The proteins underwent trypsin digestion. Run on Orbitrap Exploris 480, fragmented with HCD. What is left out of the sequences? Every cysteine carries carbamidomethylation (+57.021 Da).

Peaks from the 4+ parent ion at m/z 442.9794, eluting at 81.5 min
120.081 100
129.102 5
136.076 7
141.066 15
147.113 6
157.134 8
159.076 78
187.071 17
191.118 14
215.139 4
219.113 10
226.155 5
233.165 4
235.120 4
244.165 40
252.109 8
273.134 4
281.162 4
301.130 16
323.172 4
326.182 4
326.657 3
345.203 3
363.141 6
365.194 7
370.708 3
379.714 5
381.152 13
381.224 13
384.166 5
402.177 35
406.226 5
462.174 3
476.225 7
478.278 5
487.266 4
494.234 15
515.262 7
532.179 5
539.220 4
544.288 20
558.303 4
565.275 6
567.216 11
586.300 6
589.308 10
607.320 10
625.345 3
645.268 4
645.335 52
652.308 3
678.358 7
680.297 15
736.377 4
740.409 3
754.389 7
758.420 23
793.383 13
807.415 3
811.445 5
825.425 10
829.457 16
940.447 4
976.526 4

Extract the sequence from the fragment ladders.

The precursor m/z of 442.9794 at charge 4+ translates to a neutral mass of 1767.888 Da.

y ions in order from the C-terminus, measured from water plus a proton (19.018):
y1 147.113: +128.095 = K
y2 244.165: +97.052 = P
y3 381.224: +137.059 = H
y4 544.288: +163.064 = Y
y5 645.335: +101.047 = T
y6 758.420: +113.085 = L/I
y7 829.457: +71.037 = A
y8 976.526: +147.069 = F
Intact peptide (MH+) less the final y ion: 792.37 = a stretch that the mass alone does not identify

b ions read from the N-terminal end; the starting point is a proton (1.007):
b 187.071: +186.064 = tentatively W, or A + D, or E + G, order unknown
b 567.216: +380.145 = a stretch that the mass alone does not identify
b 680.297: +113.081 = L/I
b 793.383: +113.086 = L/I
b 940.447: +147.064 = F

What the steps support is (186.064 Da)(380.145 Da)LLFALTYHPK; they leave the rest open. Leu and Ile weigh the same, so both are written L.

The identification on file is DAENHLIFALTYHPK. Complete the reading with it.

DA accounts for the 186.064 gap (calc. 186.064).
ENH accounts for the 380.145 gap (calc. 380.144).
Whole peptide: calculated 1767.894 Da, measured 1767.888.

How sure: near certain, 99%
Peak identities:
  120.081 Imm-F
  159.076 a2
  645.335 y5
  244.165 y2
  402.177 internal TYH
  758.420 y6
  544.288 y4
  187.071 b2
  301.130 internal YH
  829.457 y7
  680.297 b6
  494.234 internal ENHL
  191.118 y3²⁺
  381.224 y3
  381.152 internal ENH
  793.383 b7
  567.216 b5
  219.113 internal FA
  252.109 internal NH
  515.262 internal LTYH
  365.194 internal NHL
  136.076 Imm-Y
  147.113 y1
  363.141 internal ENH-H2O
  226.155 y2-H2O
  478.278 internal NHLI
  129.102 y1-H2O
  406.226 y7-H2O²⁺
  384.166 internal TYH-H2O
  811.445 y7-H2O
  379.714 y6²⁺
  323.172 y5²⁺
  235.120 internal HP
  976.526 y8
  539.220 a5
  215.139 internal LT
  326.182 y8³⁺
  940.447 b8
  273.134 internal YH-CO
  652.308 a6
  370.708 y6-H2O²⁺
  740.409 y6-H2O